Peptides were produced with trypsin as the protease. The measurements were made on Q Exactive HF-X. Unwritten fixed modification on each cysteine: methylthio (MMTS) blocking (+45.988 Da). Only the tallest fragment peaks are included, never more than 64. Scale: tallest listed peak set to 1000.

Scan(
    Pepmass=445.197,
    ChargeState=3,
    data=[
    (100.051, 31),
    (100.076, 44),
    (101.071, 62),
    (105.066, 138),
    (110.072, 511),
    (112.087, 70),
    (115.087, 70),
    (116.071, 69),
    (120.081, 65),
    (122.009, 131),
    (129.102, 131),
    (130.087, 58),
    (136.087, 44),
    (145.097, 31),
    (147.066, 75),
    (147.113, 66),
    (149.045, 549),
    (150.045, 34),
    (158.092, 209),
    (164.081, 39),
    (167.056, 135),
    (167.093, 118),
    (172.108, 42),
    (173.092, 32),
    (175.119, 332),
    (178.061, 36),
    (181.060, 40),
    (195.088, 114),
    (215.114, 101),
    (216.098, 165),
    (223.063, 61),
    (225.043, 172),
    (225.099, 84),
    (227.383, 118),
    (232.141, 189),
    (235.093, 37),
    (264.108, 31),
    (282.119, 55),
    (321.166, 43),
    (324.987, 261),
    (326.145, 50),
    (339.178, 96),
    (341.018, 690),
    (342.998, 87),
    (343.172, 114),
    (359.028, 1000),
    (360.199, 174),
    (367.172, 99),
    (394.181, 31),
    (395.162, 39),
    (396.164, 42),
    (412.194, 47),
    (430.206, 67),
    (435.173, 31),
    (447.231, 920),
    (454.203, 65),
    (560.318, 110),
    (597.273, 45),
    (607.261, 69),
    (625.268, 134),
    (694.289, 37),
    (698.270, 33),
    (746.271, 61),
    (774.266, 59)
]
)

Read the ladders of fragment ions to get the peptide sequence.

In neutral form, the 3+ precursor at m/z 445.197 has a mass of 1332.569 Da.

y-ion series, C-terminus onward, starting at 19.018 (water plus a proton):
y1 175.119: +156.101 = R
y2 232.141: +57.022 = G
y3 360.199: +128.058 = Q
y4 447.231: +87.032 = S
y5 560.318: +113.087 = L/I
Gap between the last y ion and the whole peptide (MH+): 773.26 = a gap that this step does not resolve

Beginning at a proton (1.007), read the b ions from the N-terminus:
b2 173.092: +172.085 = tentatively A + T, order unknown
b4 367.172: +194.080 = tentatively G + H, order unknown
b5 454.203: +87.031 = S
b? 625.268: +171.065 = tentatively G + N, order unknown
b? 774.266: +148.998 = C(+45.99)

Result: [172.085][194.080]S[171.065]CLSQGR, incomplete where a mass is shown. I and L are not distinguished.

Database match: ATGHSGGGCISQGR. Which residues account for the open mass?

172.085 Da is AT, whose residues add up to 172.085.
194.080 Da is GH, whose residues add up to 194.080.
171.065 Da is GGG, whose residues add up to 171.064.
Whole peptide: calculated 1332.566 Da, measured 1332.569.

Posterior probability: 0.99
Peaks accounted for:
| m/z | ion |
|---|---|
| 101.07 | imm. Q |
| 110.07 | imm. H |
| 112.09 | imm. R-NH3 |
| 145.10 | a(2) |
| 158.09 | y(1)-NH3 |
| 173.09 | b(2) |
| 175.12 | y(1) |
| 215.11 | y(2)-NH3 |
| 232.14 | y(2) |
| 264.11 | internal GHS-H2O |
| 282.12 | internal GHS |
| 339.18 | a(4) |
| 343.17 | y(3)-NH3 |
| 360.20 | y(3) |
| 367.17 | b(4) |
| 430.21 | y(4)-NH3 |
| 435.17 | b(10)-H2O++ |
| 447.23 | y(4) |
| 454.20 | b(5) |
| 560.32 | y(5) |
| 597.27 | a(8) |
| 607.26 | b(8)-H2O |
| 625.27 | b(8) |
| 746.27 | a(9) |
| 774.27 | b(9) |